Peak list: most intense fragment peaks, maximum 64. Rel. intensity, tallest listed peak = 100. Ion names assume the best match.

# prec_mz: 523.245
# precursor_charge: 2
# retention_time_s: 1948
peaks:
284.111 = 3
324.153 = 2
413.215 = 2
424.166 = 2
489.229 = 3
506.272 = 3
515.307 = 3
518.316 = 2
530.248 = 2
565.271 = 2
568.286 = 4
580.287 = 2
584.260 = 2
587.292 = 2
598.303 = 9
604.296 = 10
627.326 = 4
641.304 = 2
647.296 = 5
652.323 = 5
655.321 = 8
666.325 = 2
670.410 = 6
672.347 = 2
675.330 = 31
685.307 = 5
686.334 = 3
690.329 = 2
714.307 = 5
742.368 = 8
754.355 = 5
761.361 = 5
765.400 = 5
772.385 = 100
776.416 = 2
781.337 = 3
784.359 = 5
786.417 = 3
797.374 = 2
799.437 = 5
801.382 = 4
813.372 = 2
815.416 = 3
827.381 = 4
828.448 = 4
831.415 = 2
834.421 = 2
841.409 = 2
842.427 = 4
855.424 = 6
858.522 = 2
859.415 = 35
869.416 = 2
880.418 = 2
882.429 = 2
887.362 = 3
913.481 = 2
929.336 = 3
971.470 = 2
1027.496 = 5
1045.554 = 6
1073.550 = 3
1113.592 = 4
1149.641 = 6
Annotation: y4 (604.296); y5 +A (675.330); y6 +P (772.385); y7 +S (859.415); b6 (598.303); b7 +W (784.359); b8 +G (841.409); b6-H2O (580.287)
Rank 1: DASPARWGW (very high, 99%)
Mods: none
Share of listed intensity explained: 51%
Measured neutral mass: 1044.475 Da
Residues the ladder does not order: D1-A2

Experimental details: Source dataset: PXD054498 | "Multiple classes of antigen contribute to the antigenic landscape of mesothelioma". The sample is from Homo sapiens. Peptides analyzed as is, no protease digest. The spectra were recorded on Bruker Daltonics timsTOF series.